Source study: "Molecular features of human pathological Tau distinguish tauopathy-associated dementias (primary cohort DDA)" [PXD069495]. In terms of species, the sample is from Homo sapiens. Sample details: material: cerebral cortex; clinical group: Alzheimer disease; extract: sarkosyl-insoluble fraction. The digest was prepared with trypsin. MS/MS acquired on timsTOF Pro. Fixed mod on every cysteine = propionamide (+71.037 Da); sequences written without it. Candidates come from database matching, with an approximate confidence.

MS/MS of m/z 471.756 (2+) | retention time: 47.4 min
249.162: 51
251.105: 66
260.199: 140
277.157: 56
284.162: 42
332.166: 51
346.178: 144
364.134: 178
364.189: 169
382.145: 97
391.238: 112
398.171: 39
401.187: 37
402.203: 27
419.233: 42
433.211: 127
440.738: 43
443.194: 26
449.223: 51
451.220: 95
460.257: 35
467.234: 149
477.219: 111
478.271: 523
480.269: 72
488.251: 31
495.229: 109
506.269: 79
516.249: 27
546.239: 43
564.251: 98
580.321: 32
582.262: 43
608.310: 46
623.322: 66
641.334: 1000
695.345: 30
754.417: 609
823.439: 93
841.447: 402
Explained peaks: 249.16 int LY-CO | 251.11 int YS | 260.20 y2 | 277.16 int LY | 284.16 b3-H2O | 332.17 int SMI | 346.18 int SLY-H2O | 364.13 int YSM-H2O | 364.19 int SLY | 382.15 int YSM | 391.24 y3 | 451.22 int SLYS | 460.26 y4-H2O | 478.27 y4 | 495.23 int LYSM | 623.32 y5-H2O | 641.33 y5 | 754.42 y6 | 823.44 y7-H2O | 841.45 y7
First choice: TSLYSMIK [confident, 99%]
Molecular formula: C42H71N9O13S | Calculated mass: 941.4892 Da | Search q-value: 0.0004